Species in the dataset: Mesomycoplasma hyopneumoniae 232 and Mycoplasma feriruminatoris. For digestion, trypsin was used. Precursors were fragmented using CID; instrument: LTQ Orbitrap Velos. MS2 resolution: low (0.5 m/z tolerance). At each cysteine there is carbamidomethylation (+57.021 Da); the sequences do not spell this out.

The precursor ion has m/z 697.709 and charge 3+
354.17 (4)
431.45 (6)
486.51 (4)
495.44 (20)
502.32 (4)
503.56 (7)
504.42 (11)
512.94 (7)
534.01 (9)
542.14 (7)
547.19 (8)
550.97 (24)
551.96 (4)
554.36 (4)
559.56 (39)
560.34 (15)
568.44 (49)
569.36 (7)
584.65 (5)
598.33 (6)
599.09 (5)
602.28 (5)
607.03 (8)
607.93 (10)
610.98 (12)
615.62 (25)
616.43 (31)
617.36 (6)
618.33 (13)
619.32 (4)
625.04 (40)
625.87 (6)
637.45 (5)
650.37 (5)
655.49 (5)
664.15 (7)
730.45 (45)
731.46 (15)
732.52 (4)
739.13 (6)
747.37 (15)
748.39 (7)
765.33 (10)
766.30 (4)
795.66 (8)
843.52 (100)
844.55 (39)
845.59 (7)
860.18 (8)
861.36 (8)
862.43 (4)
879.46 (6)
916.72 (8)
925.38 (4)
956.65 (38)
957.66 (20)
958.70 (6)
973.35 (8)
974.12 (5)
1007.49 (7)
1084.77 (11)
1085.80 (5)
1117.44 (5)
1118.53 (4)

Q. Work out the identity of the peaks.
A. [(495.44, "b9-H2O++"), (502.32, "y4"), (504.42, "b9++"), (534.01, "y9-H2O++"), (559.56, "b10-H2O++"), (568.44, "b10++"), (607.03, "y10++"), (618.33, "b6-H2O"), (625.04, "b11++"), (664.15, "y11++"), (730.45, "y6"), (731.46, "y6 iso1"), (747.37, "b7-H2O"), (765.33, "b7"), (766.30, "b7 iso1"), (843.52, "y7"), (844.55, "y7 iso1"), (860.18, "b15++"), (861.36, "b8-H2O"), (879.46, "b8"), (956.65, "y8"), (957.66, "y8 iso1"), (973.35, "b17++ or y17-NH3++"), (1007.49, "b9"), (1084.77, "y9"), (1085.80, "y9 iso1")]

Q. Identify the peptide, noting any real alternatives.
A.
* EIGHQAENQQILDLEIIK (99%)

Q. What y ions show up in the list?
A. y4, y6, y7, y8, y9, y10 and y11.

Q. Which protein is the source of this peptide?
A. Fructose-bisphosphate aldolase (mhp589, Q5ZZW8, Mesomycoplasma hyopneumoniae), residues 142 to 159.

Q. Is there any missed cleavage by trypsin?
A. Count: 0.